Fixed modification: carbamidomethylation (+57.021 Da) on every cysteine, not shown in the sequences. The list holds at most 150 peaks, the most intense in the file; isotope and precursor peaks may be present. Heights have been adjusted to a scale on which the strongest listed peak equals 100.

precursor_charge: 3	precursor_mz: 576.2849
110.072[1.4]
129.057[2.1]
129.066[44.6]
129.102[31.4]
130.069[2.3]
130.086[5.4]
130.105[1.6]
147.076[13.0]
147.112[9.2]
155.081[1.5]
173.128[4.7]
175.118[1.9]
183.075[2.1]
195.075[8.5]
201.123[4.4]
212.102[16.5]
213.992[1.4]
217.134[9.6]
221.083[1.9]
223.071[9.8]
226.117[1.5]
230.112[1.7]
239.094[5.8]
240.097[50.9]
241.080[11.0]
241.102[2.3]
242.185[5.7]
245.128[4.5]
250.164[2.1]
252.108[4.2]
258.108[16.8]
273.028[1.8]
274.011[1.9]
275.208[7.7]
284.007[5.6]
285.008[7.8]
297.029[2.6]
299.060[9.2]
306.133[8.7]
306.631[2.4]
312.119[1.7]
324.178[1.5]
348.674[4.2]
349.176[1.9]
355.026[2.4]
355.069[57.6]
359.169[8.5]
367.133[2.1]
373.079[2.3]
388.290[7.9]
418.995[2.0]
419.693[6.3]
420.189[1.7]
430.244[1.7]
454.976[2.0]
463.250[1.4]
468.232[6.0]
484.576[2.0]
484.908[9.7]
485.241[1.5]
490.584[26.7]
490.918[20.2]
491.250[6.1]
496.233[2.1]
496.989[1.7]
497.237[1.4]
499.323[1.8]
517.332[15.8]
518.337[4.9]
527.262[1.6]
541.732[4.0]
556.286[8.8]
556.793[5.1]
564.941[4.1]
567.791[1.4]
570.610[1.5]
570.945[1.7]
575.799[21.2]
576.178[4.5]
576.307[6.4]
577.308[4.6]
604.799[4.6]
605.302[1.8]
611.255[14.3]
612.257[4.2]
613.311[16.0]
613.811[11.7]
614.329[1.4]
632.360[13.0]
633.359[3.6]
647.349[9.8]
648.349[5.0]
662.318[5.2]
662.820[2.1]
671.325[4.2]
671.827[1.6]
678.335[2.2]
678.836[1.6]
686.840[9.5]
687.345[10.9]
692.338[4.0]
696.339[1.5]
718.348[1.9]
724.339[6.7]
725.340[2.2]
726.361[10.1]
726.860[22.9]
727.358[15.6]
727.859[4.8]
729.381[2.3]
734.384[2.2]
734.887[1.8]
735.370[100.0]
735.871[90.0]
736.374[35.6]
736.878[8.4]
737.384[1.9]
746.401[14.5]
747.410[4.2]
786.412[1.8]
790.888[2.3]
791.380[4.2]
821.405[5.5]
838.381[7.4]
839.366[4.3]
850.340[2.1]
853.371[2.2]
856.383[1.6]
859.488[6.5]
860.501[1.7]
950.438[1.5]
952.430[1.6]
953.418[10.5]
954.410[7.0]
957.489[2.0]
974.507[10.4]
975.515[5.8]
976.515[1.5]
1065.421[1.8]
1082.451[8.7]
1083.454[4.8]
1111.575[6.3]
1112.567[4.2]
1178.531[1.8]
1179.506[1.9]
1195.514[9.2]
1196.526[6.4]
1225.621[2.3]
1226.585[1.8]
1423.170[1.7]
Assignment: EQPFNHDINN[+0.9840]ELKK
Confidence: high
Elemental formula: C75H115N21O26 | Precursor error: +0.4 ppm | Intensity explained: 61% | Protein match: Inactive peptidyl-prolyl cis-trans isomerase FKBP6 (FKBP6, O75344) | Protein's organism: Homo sapiens | Precursor neutral mass: 1725.833 Da | Order not fixed by the main ion series: E1-Q2
Fragment ions:
y1	147.11
y2	275.21
y3	388.29
y4	517.33
y5	632.36
y6	746.40
y7	859.49
y7(2+)	430.24
y8	974.51
y9	1111.58
y9(2+)	556.29
y10	1225.62
y10(2+)	613.31
y11(2+)	686.84
y12(2+)	735.37
y12(3+)	490.58
b2	258.11
y1-H2O	129.10
y1-NH3	130.09
y4-H2O	499.32
y4-H2O(2+)	250.16
y6-NH3	729.38
y8-NH3	957.49
y10-NH3(2+)	604.80
y11-NH3(2+)	678.34
y12-H2O(2+)	726.36
y12-NH3(2+)	726.86
y13-NH3(2+)	790.89
b2-H2O	240.10
b2-NH3	241.08
b7-H2O	850.34
a2	230.11
prec-NH3(3+)	570.61
internal PF-CO	217.13
internal QP	226.12
internal LK	242.19
internal PF	245.13
internal NH	252.11
internal PFN	359.17
internal NHD	367.13
internal PFNHD	611.26
internal PFNHDI	724.34
imm(H)	110.07
y1-H2O M+1	130.11
b2-H2O M+1	241.10
y12(3+) M+1	490.92
y12(3+) M+2	491.25
y4 M+1	518.34
prec-NH3(3+) M+1	570.95
y10-NH3(2+) M+1	605.30
internal PFNHD M+1	612.26
y10(2+) M+1	613.81
y5 M+1	633.36
y11-NH3(2+) M+1	678.84
y11(2+) M+1	687.35
internal PFNHDI M+1	725.34
y12-NH3(2+) M+1	727.36
y12-NH3(2+) M+2	727.86
y12(2+) M+1	735.87
y12(2+) M+2	736.37
y12(2+) M+3	736.88
y6 M+1	747.41
y8 M+1	975.52
y8 M+2	976.52

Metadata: Sampled organism(s): Homo sapiens. Enzyme: trypsin. Precursor fragmentation: HCD.